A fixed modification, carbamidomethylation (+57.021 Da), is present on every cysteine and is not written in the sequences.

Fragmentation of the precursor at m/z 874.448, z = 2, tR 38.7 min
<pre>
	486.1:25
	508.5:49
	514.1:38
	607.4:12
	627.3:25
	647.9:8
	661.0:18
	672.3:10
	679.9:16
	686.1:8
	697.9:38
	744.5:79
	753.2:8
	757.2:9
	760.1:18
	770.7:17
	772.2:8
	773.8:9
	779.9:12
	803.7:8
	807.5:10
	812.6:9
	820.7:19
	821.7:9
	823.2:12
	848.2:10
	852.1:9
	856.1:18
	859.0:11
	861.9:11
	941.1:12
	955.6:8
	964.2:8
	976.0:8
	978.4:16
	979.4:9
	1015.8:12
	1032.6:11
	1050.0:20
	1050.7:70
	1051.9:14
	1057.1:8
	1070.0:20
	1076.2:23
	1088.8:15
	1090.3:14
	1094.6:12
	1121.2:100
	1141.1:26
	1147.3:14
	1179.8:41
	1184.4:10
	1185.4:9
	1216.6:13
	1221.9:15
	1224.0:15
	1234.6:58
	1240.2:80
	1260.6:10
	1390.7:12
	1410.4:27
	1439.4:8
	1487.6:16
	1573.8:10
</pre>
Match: DLEGVIAN[Deamidated]GAEAVGLYR
Assignment confidence: probable, 85%
Chemical formula: C76H122N20O27
Theoretical neutral mass: 1746.8788 Da
Backbone bonds with an ion: 8 of 16
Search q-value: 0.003
Source protein: Phosphoenolpyruvate-protein phosphotransferase (C8U37_10192, A0A2T5IR09)
Residues: 282-298
Species: Trichococcus patagoniensis
Precursor neutral mass: 1746.881 Da
Residues the ladder does not order: D1-L2, G4-V5, N8-A10, E11-V13, G14-L15, Y16-R17
Interpreted peaks: 486.1 a5, 514.1 b5, 627.3 b6, 697.9 b7, 760.1 y15^2, 852.1 b9-H2O, 941.1 b10, 1050.7 y10, 1051.9 y10 isotope, 1121.2 y11, 1234.6 y12, 1240.2 b13, 1390.7 y14, 1410.4 b15

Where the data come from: Origin (species): Trichococcus patagoniensis. Conditions of this sample: strain: DSM 18806T; material: cells; treatment: growth at 30 °C; extract: French press lysate, in-gel tryptic digest; fraction: gel slice a. Proteins were proteolysed with trypsin. The peptide ions were fragmented by CID; the mass spectrometer was LTQ Orbitrap. Fragment masses are of low resolution, good to about 0.5 m/z.